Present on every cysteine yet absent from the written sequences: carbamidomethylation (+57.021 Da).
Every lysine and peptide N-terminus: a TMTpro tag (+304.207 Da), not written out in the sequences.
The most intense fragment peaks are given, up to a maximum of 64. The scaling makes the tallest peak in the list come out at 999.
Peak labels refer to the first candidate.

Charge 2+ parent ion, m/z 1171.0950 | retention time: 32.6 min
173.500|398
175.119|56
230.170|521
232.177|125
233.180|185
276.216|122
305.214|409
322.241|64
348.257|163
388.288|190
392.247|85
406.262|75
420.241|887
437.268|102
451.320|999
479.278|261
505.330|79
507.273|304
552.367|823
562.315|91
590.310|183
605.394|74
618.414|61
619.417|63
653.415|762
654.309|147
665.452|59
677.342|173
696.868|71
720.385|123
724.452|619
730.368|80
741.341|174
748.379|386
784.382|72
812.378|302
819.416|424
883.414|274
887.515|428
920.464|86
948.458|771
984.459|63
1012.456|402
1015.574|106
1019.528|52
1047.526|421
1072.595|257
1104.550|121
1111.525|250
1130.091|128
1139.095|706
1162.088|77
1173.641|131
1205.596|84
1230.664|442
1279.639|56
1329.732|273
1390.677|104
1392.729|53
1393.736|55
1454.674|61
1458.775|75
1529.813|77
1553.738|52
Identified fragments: y1 (451.320), y2 (552.367), y3 (653.415), y4 (724.452), y5 (887.515), y6 (1015.574), y7 (1072.595), y8 (1173.641), y9 (1230.664), y10 (1329.732), y11 (1458.775), y12 (1529.813), b1 (420.241), b2 (507.273), b3 (654.309), b4 (741.341), b5 (812.378), b6 (883.414), b7 (1012.456), b8 (1111.525), b12 (1454.674), b3-CH4SO (590.310), b4-CH4SO (677.342), b5-CH4SO (748.379), b6-CH4SO (819.416), b7-CH4SO (948.458), b8-CH4SO (1047.526), b9-CH4SO (1104.550), b10-CH4SO (1205.596), b12-CH4SO (1390.677), b13-CH4SO (1553.738), a1 (392.247), a2 (479.278), a5 (784.382), a7 (984.459), prec-CH4SO++ (1139.095), prec-H2O++ (1162.088), tag ion (305.214)
First choice: DSM[+15.9949]SAAEVGTGQYATTK (prob. 99%)
Modified residues: oxidation on M3; Calculated mass: 2340.1764 Da; Error: -0.4 ppm; Intensity explained: 80%; Protein's organism: Rattus norvegicus; Residues whose order the peaks leave open: none

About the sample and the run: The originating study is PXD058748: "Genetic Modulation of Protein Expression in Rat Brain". Sample from Rattus norvegicus. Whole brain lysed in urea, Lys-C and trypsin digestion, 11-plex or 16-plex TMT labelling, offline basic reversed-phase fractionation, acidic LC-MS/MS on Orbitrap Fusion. The sample: material: whole brain. enzyme=trypsin. These are HCD spectra acquired on Orbitrap Fusion.